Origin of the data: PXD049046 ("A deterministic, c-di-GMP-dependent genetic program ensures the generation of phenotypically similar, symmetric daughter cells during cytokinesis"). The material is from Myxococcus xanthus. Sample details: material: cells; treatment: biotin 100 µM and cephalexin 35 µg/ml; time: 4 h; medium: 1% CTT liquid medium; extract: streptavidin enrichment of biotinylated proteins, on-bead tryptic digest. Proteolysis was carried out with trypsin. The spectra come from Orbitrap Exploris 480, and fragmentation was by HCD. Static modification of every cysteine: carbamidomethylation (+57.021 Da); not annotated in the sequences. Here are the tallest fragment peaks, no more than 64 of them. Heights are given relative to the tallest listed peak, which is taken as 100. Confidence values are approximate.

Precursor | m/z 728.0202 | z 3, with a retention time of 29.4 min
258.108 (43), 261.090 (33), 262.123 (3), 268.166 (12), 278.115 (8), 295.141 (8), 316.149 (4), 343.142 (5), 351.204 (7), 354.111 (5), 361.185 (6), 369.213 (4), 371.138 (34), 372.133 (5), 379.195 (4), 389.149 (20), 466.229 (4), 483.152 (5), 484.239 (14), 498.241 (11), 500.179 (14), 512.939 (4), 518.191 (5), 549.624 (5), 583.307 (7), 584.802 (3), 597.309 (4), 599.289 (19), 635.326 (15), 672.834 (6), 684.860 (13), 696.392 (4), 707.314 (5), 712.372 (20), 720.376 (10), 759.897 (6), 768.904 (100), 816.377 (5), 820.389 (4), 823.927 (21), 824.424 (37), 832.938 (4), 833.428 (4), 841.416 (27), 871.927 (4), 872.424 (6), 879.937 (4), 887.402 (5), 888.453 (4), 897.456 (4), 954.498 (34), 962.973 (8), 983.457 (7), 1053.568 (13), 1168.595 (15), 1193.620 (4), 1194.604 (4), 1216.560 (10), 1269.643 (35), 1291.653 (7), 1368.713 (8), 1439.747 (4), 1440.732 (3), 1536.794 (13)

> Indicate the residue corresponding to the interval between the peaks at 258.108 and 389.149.
A gap of 131.041 fits methionine (M), residue mass 131.040.

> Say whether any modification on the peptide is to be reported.
Nope.

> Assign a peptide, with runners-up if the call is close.
EQMEQPAVTDVLELTHDAR - 99%

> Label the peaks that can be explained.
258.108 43 b(2)
261.090 33 ME internal
262.123 3 ?
268.166 12 PAV internal
278.115 8 ?
295.141 8 ?
316.149 4 VTD internal
343.142 5 ?
351.204 7 ?
354.111 5 ?
361.185 6 y(3)
369.213 4 PAVT internal
371.138 34 b(3)-H2O
372.133 5 ?
379.195 4 ?
389.149 20 b(3)
466.229 4 ?
483.152 5 ?
484.239 14 PAVTD internal
498.241 11 y(4)
500.179 14 b(4)-H2O
512.939 4 ?
518.191 5 b(4)
549.624 5 ?
583.307 7 PAVTDV internal
584.802 3 y(10)++
597.309 4 ?
599.289 19 y(5)
635.326 15 y(11)++
672.834 6 ?
684.860 13 y(12)++
696.392 4 ?
707.314 5 ?
712.372 20 y(6)
720.376 10 y(13)++
759.897 6 y(14)-H2O++
768.904 100 y(14)++
816.377 5 ?
820.389 4 ?
823.927 21 y(15)-H2O++
824.424 37 y(15)-NH3++
832.938 4 y(15)++
833.428 4 ?
841.416 27 y(7)
871.927 4 ?
872.424 6 ?
879.937 4 ?
887.402 5 ?
888.453 4 y(16)-H2O++
897.456 4 y(16)++
954.498 34 y(8)
962.973 8 y(17)++
983.457 7 ?
1053.568 13 y(9)
1168.595 15 y(10)
1193.620 4 ?
1194.604 4 ?
1216.560 10 ?
1269.643 35 y(11)
1291.653 7 ?
1368.713 8 y(12)
1439.747 4 y(13)
1440.732 3 ?
1536.794 13 y(14)